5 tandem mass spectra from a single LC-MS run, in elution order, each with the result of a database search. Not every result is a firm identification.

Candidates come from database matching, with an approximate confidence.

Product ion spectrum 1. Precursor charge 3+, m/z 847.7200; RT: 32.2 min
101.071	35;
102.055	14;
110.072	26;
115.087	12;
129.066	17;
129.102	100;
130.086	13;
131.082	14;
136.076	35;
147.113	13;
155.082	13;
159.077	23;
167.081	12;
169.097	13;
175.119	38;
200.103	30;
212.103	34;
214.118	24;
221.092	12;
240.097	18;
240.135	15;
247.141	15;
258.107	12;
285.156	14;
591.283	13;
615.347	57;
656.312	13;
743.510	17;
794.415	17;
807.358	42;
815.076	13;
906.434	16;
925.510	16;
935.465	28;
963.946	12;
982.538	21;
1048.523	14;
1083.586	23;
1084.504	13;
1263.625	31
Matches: {"ASAQQEN[+0.9840]SSTC[+57.0215]IGSAIKSESGNSAR": "likely, 80%", "another sequence or form": "unlikely, 20%"}
Assignments:
101.07: Q immonium
102.06: E immonium
131.08: a2
159.08: b2
175.12: y1
212.10: b3-H2O
591.28: y6
807.36: y8
906.43: y18++
935.47: y9
963.95: y19++
1048.52: y10
1263.63: y13

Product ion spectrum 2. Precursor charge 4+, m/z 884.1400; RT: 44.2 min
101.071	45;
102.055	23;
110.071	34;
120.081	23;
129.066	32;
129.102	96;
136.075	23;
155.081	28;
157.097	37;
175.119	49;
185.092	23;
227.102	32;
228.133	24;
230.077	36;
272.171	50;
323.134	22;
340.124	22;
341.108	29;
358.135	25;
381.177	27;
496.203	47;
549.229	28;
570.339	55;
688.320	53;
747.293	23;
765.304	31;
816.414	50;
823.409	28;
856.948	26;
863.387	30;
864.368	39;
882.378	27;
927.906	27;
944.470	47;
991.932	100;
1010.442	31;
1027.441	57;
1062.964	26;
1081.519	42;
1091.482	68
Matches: {"EGPGPEDTVQDNLGAAGAEEEQEEHQKC[+57.0215]QQPR": "probable, 90%"}
Elemental formula: C142H221N45O59S | Protein's organism: Homo sapiens
Assignments:
101.07: Q immonium
102.06: a1
110.07: H immonium
129.07: internal GA
155.08: internal GP
175.12: y1
227.10: internal PE
228.13: internal VQ
230.08: internal DN
272.17: y2
323.13: b4-H2O
358.14: internal QDN
381.18: internal PGPE
496.20: internal PGPED
549.23: b6-H2O
688.32: y5
765.30: b8-H2O
816.41: y6
863.39: y13++
864.37: b9-H2O
882.38: b9
927.91: y14++
944.47: y7
991.93: y16++
1010.44: b10
1027.44: y17++
1062.96: y18++
1081.52: y8
1091.48: y19++

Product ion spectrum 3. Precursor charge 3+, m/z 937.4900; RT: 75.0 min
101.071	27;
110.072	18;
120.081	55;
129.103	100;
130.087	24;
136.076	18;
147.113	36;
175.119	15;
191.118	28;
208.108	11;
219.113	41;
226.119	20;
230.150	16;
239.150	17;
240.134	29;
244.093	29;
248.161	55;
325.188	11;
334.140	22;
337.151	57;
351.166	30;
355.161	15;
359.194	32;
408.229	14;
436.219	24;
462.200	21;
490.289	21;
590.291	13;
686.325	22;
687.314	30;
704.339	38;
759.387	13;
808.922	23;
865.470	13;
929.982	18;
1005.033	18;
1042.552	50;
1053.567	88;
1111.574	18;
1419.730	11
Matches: {"FADQKNPPNQSSNERPPSLLVIETK with an M+1 precursor": "probable, 90%"}
Elemental formula: C122H197N35O41 | Protein's organism: Homo sapiens
Assignments:
101.07: Q immonium
120.08: F immonium
129.10: y1-H2O
130.09: y1-NH3
147.11: y1
191.12: a2
219.11: b2
230.15: y2-H2O
244.09: internal DQ
248.16: y2
334.14: b3
359.19: y3-H2O
462.20: b4
490.29: y4
590.29: b5
686.33: b6-H2O
687.31: b6-NH3
704.34: b6
1005.03: y18++
1053.57: y19++

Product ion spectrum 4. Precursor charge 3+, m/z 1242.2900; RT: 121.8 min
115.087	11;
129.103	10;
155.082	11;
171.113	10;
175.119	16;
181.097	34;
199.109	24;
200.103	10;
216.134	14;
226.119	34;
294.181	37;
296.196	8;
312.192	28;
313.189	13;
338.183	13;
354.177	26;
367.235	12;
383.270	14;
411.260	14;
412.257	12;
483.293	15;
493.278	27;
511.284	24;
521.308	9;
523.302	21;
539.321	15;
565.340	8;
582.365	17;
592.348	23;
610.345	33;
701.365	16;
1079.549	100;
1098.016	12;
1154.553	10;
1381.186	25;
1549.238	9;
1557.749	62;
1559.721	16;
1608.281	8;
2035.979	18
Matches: {"GAAPTLVPQQPEQVLSSGSPAASEARDPGVSESPPPGR with an M+1 precursor": "probable, 90%"}
Elemental formula: C158H255N47O57 | Protein's organism: Homo sapiens
Assignments:
155.08: internal PG
171.11: internal PT-CO
175.12: y1
181.10: internal PT-H2O
199.11: internal PT
200.10: b3
226.12: internal PQ
294.18: internal PTL-H2O
312.19: internal PTL
354.18: internal PQQ
411.26: internal PTLV
483.29: a6
493.28: b6-H2O
511.28: b6
523.30: y5
592.35: b7-H2O
610.35: b7
1079.55: y11
1098.02: y23++
1154.55: y24++
1381.19: y28++
1549.24: b32-NH3++
1557.75: b32++

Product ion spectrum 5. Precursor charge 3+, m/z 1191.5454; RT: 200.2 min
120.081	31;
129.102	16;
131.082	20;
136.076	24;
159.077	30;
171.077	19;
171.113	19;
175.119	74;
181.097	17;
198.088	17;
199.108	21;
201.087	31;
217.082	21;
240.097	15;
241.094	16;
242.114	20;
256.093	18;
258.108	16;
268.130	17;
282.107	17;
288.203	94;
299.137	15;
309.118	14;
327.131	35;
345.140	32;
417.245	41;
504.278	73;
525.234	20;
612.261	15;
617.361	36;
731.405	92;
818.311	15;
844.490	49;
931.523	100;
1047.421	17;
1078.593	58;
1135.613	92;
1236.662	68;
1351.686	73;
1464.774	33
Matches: {"EGASPTSSSNEDSAANGSAETSALDTGFSLNLSELR": "probable, 90%"}
Elemental formula: C144H230N42O64 | Protein's organism: Homo sapiens
Assignments:
120.08: F immonium
159.08: a2
171.11: internal PT-CO
175.12: y1
181.10: internal PT-H2O
199.11: internal PT
201.09: internal AE
217.08: internal DT
240.10: b3-H2O
258.11: b3
288.20: y2
327.13: b4-H2O
345.14: b4
417.25: y3
504.28: y4
525.23: b6-H2O
612.26: b7-H2O
617.36: y5
731.41: y6
844.49: y7
931.52: y8
1047.42: b11
1078.59: y9
1135.61: y10
1236.66: y11
1351.69: y12
1464.77: y13

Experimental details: The sample derives from Homo sapiens. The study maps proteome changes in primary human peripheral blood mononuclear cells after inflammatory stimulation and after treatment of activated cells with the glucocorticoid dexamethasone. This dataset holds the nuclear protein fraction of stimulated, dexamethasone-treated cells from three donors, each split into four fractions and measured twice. Conditions of this sample: material: peripheral blood mononuclear cells; treatment: inflammatory stimulation plus dexamethasone; extract: nuclear proteins; method: Q Exactive LC-MS/MS. Digest: trypsin. For these spectra the fragmentation method was HCD.